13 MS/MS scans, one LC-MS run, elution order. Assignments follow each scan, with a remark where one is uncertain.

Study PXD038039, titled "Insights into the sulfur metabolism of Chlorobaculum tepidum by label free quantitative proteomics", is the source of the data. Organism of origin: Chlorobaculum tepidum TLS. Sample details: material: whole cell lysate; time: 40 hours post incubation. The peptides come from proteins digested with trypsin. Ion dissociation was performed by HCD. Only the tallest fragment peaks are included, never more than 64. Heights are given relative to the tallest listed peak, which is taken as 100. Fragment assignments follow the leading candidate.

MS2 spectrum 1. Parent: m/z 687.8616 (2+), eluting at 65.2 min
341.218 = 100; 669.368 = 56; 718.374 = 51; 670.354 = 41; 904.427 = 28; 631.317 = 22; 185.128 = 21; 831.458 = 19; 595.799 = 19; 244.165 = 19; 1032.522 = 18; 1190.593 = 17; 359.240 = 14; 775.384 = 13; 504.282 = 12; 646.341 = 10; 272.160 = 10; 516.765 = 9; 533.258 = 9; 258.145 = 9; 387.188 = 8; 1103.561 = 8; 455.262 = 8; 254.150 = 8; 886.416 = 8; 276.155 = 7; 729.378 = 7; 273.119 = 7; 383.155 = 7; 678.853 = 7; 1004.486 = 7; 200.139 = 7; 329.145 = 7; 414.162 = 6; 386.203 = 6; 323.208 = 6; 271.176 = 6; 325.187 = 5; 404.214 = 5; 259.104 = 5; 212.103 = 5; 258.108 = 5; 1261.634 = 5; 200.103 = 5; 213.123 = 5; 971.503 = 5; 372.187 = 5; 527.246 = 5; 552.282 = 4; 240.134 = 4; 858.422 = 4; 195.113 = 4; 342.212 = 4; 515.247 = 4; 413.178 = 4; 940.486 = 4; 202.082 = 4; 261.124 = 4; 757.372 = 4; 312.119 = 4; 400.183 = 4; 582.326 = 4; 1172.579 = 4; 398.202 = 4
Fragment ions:
y2 +EK	276.155
y3 +Q	404.214
y4 +E	533.258
y5 +I	646.341
y6 +E	775.384
y7 +E	904.427
y8 +K	1032.522
y8 2+	516.765
y9 +A	1103.561
y9 2+	552.282
y10 +S	1190.593
y10 2+	595.799
y11 +A	1261.634
y11 2+	631.317
b2 +IA	185.128
b3 +S	272.160
b7	729.378
b9 +IE	971.503
y2-H2O	258.145
y3-H2O	386.203
y3-NH3	387.188
y4-H2O	515.247
y6-H2O	757.372
y7-H2O	886.416
y10-H2O	1172.579
b3-H2O	254.150
b4-H2O	325.187
b6-H2O	582.326
a3	244.165
parent-H2O 2+	678.853
internal AK	200.139
internal EQ	258.108
Match: IASAKEEIEQEK (99%)

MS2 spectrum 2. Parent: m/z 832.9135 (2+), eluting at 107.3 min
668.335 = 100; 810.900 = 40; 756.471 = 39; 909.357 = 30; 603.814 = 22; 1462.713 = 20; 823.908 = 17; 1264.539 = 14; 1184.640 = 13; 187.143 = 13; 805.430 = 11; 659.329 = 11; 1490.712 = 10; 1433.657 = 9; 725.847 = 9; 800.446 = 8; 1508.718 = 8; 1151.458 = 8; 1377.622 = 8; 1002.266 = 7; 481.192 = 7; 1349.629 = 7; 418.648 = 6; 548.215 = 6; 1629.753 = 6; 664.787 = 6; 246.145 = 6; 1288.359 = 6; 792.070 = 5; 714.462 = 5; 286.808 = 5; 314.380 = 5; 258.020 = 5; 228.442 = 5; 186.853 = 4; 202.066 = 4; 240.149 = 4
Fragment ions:
y7	756.471
y12	1184.640
y14 2+ +D(+21.98)E	725.847
b4	481.192
b9	909.357
b12 +NAG	1151.458
b13 +L	1264.539
b14 +L	1377.622
b15 +L	1490.712
y14-NH3	1433.657
a2	187.143
a14	1349.629
a15	1462.713
parent-H2O 2+	823.908
Match: TLDEGQAGDNAGLLLR with a sodium ion in place of a proton (+21.982 Da); the site is not settled (40%) or something else (60%)

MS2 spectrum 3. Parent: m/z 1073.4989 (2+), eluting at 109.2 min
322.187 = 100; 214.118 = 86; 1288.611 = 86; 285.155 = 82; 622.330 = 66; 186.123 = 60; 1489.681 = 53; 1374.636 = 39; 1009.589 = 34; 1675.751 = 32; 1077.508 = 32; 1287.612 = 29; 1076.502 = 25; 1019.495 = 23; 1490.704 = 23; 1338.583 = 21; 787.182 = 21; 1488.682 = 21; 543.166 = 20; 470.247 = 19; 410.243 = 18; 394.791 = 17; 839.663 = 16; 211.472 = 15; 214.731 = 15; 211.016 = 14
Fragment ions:
y2 +FR	322.187
y5 +GKD	622.330
y9	1019.495
y10 +G	1076.502
y12 +PN	1287.612
y13 +S	1374.636
y14 +N	1488.682
b2 +NV	214.118
b3 +A	285.155
a2	186.123
y10 13C	1077.508
y12 13C	1288.611
y14 13C	1489.681
Match: NVAWWNSPNGPANDGKDFR selected as M+1 (90%) or NVAWWN(+0.98)SPNGPANDGKDFR (5%)

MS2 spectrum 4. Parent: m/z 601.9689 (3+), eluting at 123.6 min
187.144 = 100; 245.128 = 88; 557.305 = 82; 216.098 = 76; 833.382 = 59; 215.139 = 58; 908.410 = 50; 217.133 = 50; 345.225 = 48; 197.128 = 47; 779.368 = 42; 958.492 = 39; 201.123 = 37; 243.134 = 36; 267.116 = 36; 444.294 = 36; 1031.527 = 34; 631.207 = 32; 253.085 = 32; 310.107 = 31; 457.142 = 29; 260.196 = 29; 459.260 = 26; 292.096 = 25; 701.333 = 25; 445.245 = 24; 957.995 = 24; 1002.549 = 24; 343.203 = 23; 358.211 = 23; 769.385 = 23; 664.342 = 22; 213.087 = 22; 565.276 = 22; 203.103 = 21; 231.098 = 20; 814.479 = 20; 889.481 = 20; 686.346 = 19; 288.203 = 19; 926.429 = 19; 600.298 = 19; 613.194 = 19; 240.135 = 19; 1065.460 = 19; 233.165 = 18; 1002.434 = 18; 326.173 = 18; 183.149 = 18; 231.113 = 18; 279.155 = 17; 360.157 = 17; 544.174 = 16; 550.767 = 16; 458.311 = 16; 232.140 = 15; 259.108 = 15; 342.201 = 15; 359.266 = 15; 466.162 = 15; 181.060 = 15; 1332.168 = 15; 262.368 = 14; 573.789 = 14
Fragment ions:
y2 +GR	232.140
y3 +L	345.225
y5 +PD	557.305
y5 2+	279.155
y6 +E	686.346
y7 +M(+15.99)	833.382
b2 +SQ	216.098
b6	600.298
y7-CH4SO	769.385
y13-H2O 2+	664.342
Match: SQIEAALGTVM(+15.99)EPDLGR selected as M+1 (90%)

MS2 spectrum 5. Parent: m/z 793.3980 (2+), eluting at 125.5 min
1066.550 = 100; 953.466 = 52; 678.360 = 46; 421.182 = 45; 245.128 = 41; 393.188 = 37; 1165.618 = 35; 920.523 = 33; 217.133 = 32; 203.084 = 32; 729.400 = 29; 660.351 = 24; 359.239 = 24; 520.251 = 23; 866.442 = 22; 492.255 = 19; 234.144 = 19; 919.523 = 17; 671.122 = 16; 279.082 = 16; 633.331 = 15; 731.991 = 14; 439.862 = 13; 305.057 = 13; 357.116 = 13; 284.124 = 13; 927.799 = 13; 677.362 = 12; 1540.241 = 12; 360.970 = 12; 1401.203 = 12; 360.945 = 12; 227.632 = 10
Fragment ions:
y3 +ALR	359.239
y8	866.442
y9 +S	953.466
y10 +L	1066.550
y11 +V	1165.618
b3 +PAD	284.124
b4 +H	421.182
b5 +V	520.251
b6 +L	633.331
a4	393.188
a5	492.255
Match: PADHVLSTYGADALR (90%)

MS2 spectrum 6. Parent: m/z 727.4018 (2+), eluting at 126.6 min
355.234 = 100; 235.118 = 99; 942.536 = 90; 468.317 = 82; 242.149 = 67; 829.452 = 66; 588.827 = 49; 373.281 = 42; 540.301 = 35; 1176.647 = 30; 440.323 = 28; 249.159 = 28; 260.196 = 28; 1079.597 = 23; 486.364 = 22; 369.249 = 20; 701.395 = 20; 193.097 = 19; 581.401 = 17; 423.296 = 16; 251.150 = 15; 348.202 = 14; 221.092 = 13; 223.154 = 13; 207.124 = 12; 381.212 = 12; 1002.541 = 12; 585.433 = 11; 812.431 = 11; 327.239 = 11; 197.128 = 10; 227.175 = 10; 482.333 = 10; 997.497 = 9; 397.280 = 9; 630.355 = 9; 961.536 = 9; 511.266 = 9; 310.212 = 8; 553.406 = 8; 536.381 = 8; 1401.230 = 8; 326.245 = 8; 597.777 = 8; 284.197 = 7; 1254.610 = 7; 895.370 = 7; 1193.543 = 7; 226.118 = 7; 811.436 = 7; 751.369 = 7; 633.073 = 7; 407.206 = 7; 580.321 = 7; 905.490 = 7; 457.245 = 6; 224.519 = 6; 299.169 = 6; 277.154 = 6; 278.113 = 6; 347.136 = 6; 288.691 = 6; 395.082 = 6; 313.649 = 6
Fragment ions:
y5	630.355
y6 +A	701.395
y7 +Q	829.452
y8 +I	942.536
y9 +H	1079.597
y9 2+	540.301
y10 +P	1176.647
y10 2+	588.827
b2 +LY	277.154
b4 +PH	511.266
y7-H2O	811.436
y7-NH3	812.431
a2	249.159
internal PHI	348.202
Match: LYPHIQAILNDR selected as M+1 (99%)

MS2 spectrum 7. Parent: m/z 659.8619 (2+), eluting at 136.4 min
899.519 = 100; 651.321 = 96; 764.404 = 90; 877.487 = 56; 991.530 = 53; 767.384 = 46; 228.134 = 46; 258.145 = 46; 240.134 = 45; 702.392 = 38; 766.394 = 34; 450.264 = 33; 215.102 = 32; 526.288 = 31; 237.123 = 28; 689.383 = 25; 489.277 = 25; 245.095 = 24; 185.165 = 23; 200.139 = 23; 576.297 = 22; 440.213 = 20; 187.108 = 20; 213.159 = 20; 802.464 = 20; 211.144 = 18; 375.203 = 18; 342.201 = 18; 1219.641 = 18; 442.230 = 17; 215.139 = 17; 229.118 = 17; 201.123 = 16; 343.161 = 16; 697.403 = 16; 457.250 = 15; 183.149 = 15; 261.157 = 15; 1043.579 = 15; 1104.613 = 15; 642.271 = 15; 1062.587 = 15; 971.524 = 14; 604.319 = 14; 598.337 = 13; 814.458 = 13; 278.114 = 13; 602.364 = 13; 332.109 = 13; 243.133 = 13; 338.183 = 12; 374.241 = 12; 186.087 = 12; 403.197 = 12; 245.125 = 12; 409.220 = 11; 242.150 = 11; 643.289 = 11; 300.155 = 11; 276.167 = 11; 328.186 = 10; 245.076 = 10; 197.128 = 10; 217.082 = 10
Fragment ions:
y3 +FSR	409.220
y5 +NQ	651.321
y6 +I	764.404
y7 +L	877.487
y8 +N	991.530
y9 +L	1104.613
y10 +D	1219.641
b2 +VD	215.102
b3 +L	328.186
b4 +N	442.230
y2-NH3	245.125
a2	187.108
internal DLN	343.161
Match: VDLNLINQFSR (99%)

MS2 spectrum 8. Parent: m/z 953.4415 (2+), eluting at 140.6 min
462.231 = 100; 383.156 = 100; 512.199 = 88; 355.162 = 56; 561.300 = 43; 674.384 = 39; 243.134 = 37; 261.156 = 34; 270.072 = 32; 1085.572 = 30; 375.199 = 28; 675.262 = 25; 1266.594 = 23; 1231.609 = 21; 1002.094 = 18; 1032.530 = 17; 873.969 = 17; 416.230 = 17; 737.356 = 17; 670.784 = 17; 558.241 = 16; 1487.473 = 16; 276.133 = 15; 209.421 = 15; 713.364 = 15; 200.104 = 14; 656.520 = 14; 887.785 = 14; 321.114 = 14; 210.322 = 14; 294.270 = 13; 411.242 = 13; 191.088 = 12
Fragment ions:
y3 +GGK	261.156
y4 +N	375.199
y5 +S	462.231
y6 +V	561.300
y7 +I	674.384
y12	1231.609
b3 +DN(-17.03)G	270.072
b4 +L	383.156
b5 +E	512.199
b6 +Y	675.262
a4	355.162
internal LE	243.134
Match: DN(-17.03)GLEYAEDEIIVSNGGK (70%) or something else (30%)

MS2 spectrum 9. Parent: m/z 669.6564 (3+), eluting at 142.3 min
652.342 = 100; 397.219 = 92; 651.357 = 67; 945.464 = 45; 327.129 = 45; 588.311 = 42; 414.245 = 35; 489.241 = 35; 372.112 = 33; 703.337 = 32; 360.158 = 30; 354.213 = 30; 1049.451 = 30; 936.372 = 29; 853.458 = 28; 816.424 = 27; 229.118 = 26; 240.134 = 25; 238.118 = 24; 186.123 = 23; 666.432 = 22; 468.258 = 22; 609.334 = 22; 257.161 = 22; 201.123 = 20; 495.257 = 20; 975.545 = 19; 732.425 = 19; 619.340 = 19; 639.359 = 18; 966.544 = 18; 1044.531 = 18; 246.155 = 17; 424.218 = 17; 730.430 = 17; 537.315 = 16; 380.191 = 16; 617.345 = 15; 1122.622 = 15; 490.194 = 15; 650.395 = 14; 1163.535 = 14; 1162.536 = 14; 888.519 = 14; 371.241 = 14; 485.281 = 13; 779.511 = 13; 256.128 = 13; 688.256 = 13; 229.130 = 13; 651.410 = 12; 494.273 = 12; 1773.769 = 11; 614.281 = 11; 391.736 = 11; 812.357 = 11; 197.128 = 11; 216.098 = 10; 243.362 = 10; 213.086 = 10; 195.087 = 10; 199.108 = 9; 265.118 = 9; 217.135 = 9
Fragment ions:
y2 +AR	246.155
y4 +EN	489.241
y5 +V	588.311
y6 +D	703.337
y7 +L	816.424
y8 +E	945.464
y9 +V	1044.531
b2 +ID	229.118
b3 +M	360.158
y2-NH3	229.130
a2	201.123
internal PDN	327.129
internal PDNY	490.194
Match: IDMIPDNYVELDVENAR selected as M+1 (98%)

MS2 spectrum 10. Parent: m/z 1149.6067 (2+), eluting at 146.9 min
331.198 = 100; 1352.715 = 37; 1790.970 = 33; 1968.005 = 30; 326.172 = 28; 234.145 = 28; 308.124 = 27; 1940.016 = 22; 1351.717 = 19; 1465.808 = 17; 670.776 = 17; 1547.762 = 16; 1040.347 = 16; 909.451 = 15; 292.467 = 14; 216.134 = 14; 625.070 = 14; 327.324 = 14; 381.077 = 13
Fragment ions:
y2 +SK	234.145
y3 +P	331.198
y12	1351.717
b3 +GYS	308.124
y2-H2O	216.134
internal PLD	326.172
y12 13C	1352.715
Match: GYSLSPLDIPERPADELLPSK selected as M+1 (60%) or something else (40%)

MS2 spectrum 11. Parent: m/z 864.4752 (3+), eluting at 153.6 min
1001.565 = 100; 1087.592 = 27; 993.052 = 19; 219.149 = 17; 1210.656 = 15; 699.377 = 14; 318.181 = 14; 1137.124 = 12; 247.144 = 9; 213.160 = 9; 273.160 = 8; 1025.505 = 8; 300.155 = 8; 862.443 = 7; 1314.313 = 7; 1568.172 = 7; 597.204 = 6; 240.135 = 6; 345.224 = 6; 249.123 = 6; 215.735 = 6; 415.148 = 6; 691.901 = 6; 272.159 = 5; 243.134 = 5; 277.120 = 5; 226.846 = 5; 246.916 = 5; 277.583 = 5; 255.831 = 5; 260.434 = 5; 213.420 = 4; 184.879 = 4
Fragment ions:
y3 +IGR	345.224
y6 +PQE	699.377
y7 +Y	862.443
y8 +Y	1025.505
y17 2+	1001.565
y19 2+ +GD	1087.592
y20 2+ +V	1137.124
y21 2+ +F	1210.656
b3 +AVF	318.181
y17-NH3 2+	993.052
internal LV	213.160
internal VF-CO	219.149
internal EI	243.134
internal VF	247.144
internal EIG	300.155
Match: AVFVGDPNGKVRLVLYYPQEIGR selected as M+1 (90%)

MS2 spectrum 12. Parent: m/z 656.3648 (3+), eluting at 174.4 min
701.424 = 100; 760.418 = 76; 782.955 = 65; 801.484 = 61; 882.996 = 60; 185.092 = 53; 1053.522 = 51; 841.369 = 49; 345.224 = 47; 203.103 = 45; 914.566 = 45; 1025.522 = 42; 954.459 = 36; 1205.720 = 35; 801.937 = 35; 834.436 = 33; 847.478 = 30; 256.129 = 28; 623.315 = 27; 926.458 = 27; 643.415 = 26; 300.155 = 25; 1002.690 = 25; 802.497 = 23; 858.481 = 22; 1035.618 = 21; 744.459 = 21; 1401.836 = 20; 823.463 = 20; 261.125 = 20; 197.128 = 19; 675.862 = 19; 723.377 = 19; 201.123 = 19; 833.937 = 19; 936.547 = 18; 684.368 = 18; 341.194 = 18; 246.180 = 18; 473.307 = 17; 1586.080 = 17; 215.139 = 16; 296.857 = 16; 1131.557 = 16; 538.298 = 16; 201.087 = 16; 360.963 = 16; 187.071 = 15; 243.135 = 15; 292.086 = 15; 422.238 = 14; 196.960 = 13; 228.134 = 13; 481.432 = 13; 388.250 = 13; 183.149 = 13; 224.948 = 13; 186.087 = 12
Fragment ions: no ion series assigned
Match: no peptide assigned

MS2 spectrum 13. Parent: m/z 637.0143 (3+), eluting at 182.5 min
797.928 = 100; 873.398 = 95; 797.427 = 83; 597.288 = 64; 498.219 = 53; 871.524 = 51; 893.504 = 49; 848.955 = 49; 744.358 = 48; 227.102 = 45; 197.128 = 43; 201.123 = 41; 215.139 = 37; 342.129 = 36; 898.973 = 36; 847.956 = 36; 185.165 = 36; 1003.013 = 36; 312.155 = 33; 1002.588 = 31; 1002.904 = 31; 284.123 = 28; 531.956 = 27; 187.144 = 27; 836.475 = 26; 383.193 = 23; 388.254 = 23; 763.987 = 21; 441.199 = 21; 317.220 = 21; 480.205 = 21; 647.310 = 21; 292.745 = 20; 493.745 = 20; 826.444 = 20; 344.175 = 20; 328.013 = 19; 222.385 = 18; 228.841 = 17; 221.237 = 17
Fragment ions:
y3 +GLK	317.220
y4 +A	388.254
y8	836.475
y9 +G	893.504
y15 2+	797.427
y15 3+	531.956
y16 2+ +T	847.956
b2 +IT	215.139
b2-H2O	197.128
a2	187.144
internal PED	342.129
internal PEDV	441.199
y15 2+ 13C	797.928
Match: ITTPEDVFIGEAILAGLK and a sodium ion in place of a proton (+21.982 Da), position not fixed by the fragments (40%) or something else (60%)